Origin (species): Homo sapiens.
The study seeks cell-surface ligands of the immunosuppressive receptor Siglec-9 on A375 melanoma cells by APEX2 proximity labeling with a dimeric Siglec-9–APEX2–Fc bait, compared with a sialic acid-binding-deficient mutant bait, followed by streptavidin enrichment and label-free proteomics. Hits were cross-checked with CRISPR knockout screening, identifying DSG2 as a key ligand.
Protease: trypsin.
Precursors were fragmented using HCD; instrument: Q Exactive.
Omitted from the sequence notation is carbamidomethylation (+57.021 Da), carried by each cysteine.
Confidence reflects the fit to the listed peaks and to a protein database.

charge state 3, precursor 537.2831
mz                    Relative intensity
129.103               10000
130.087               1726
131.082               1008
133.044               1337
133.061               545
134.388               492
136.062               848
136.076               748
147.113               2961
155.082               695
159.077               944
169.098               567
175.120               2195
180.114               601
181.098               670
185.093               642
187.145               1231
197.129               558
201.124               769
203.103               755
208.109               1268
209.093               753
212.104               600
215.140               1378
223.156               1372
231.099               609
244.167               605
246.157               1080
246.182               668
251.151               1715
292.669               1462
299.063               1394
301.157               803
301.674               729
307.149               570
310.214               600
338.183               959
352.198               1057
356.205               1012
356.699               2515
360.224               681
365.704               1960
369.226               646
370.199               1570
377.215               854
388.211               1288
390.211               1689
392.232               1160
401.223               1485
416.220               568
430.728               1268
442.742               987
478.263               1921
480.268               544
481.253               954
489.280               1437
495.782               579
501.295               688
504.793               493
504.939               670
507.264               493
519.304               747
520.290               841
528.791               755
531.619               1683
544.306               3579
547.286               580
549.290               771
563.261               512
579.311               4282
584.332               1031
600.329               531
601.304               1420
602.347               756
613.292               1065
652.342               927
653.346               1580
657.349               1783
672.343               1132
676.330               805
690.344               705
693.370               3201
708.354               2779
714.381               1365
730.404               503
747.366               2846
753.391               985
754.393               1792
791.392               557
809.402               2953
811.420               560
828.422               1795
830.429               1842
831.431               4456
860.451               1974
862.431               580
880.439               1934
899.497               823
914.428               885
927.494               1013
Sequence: HIHITQATETTTTR
Reliability: 99%
Modifications: none
Precursor mass error: +3.4 ppm
Organism: Homo sapiens
Neutral mass: 1608.827 Da
Annotated peaks: 579.31 -> y5 | 809.40 -> y7 | 708.35 -> y6 | 356.70 -> b6-18^2+ | 175.12 -> y1 | 365.70 -> b6^2+ | 880.44 -> y8 | 478.26 -> y4 | 251.15 -> b2 | 370.20 -> b3-18 | 401.22 -> b7^2+ | 292.67 -> b5-18^2+ | 223.16 -> a2 | 388.21 -> b3 | 352.20 -> HIT internal | 584.33 -> b5-18 | 442.74 -> b8-18^2+ | 377.22 -> y3 | 602.35 -> b5 | 301.67 -> b5^2+ | 690.34 -> y6-18 | 501.30 -> b4 | 862.43 -> y8-18 | 791.39 -> y7-18 | 730.40 -> b6 | 507.26 -> b9-18^2+